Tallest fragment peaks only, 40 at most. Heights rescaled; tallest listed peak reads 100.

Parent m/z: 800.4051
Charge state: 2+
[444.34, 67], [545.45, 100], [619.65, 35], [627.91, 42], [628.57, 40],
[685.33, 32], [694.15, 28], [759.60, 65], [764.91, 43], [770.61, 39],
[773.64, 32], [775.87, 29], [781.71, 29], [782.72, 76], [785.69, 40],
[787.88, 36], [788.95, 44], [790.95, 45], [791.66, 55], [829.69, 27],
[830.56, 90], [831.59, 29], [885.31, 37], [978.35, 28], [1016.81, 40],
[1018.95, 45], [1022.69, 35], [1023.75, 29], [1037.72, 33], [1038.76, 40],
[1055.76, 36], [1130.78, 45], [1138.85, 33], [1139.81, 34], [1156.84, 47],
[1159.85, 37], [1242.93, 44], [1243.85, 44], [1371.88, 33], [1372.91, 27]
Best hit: ENLLNSVADVTPDGR (firm, 99%)
PTMs: none
Formula: C66H110N20O26
Precursor mass error: +3.5 ppm
Matched intensity: 41%
Bond coverage: 7 of 14
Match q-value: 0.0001
Observed mass: 1598.796 Da
Annotation:
545.45 y5
830.56 y8
444.34 y4
759.60 y7
791.66 parent-H2O 2+
1156.84 b11
1130.78 y11
1243.85 y12
1016.81 y10
770.61 b7
1055.76 b10
1037.72 b10-H2O
831.59 y8 isotope

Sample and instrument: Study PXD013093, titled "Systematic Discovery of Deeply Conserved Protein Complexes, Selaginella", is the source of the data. The biological source of the sample is Selaginella moellendorffii. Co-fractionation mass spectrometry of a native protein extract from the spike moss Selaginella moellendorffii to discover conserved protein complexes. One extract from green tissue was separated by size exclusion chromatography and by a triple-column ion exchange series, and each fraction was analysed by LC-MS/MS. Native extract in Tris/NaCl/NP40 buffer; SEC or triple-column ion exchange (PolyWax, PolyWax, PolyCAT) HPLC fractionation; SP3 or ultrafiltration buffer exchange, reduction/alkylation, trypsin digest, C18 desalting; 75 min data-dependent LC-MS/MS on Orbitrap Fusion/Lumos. Sample details: run type: fraction series; material: green tissue; extract: native protein extract, size exclusion chromatography; fraction: SEC fraction 20. For digestion, trypsin was used. Spectra from Orbitrap Fusion Lumos. Expect fragment mass errors of up to 0.5 m/z.